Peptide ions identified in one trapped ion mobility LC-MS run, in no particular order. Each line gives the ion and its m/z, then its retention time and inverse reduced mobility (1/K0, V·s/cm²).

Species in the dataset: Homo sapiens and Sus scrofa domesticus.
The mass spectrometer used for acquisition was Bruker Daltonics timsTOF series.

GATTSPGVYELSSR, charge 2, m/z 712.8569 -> 1/K0 0.945, RT 24.0 min
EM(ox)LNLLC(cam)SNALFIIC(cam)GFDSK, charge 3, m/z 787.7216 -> 1/K0 0.977, RT 73.6 min
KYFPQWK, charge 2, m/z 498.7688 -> 1/K0 0.800, RT 24.9 min
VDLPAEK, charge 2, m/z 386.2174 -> 1/K0 0.733, RT 13.9 min
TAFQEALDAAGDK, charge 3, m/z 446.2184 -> 1/K0 0.717, RT 32.7 min
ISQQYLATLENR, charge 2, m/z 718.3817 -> 1/K0 0.971, RT 33.4 min
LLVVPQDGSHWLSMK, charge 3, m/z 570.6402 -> 1/K0 0.794, RT 47.4 min
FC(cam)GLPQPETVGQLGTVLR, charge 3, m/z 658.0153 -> 1/K0 0.864, RT 52.9 min
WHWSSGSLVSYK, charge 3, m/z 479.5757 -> 1/K0 0.753, RT 37.9 min
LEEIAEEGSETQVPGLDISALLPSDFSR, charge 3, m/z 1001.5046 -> 1/K0 0.995, RT 67.5 min
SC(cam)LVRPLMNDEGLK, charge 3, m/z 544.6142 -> 1/K0 0.798, RT 33.4 min
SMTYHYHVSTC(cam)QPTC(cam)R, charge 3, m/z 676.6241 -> 1/K0 0.819, RT 21.0 min
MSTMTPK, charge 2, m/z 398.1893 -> 1/K0 0.742, RT 8.1 min
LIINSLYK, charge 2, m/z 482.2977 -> 1/K0 0.803, RT 34.2 min
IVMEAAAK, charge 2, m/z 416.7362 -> 1/K0 0.728, RT 12.0 min
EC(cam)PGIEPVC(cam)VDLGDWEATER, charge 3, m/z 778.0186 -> 1/K0 0.869, RT 51.4 min
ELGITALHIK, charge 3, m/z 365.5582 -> 1/K0 0.701, RT 36.0 min
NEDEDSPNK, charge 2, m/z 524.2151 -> 1/K0 0.803, RT 1.8 min
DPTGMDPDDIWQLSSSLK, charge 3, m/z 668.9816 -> 1/K0 0.847, RT 56.5 min
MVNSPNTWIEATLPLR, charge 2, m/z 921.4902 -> 1/K0 1.086, RT 56.5 min
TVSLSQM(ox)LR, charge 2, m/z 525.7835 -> 1/K0 0.812, RT 28.2 min
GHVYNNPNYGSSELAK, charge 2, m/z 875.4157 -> 1/K0 1.032, RT 19.8 min
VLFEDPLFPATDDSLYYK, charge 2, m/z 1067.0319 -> 1/K0 1.184, RT 61.8 min
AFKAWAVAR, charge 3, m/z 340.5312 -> 1/K0 0.706, RT 24.5 min
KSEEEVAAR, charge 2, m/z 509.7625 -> 1/K0 0.810, RT 2.7 min
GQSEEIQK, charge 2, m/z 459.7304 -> 1/K0 0.775, RT 3.0 min
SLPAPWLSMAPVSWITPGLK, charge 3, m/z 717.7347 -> 1/K0 0.841, RT 77.2 min
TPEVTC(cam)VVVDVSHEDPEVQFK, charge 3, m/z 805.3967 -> 1/K0 0.936, RT 48.7 min
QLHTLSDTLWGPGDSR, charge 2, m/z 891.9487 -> 1/K0 1.067, RT 37.1 min
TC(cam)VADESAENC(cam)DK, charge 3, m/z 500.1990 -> 1/K0 0.791, RT 8.8 min
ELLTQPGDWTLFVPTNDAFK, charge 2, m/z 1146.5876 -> 1/K0 1.207, RT 66.9 min
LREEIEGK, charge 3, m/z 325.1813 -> 1/K0 0.666, RT 8.7 min
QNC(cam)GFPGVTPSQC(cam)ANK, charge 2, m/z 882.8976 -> 1/K0 1.032, RT 23.3 min
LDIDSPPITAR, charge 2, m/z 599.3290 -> 1/K0 0.863, RT 31.0 min
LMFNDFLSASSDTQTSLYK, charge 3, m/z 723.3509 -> 1/K0 0.959, RT 55.6 min
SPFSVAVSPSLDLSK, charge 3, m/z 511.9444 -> 1/K0 0.791, RT 45.8 min
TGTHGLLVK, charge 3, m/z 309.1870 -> 1/K0 0.690, RT 12.7 min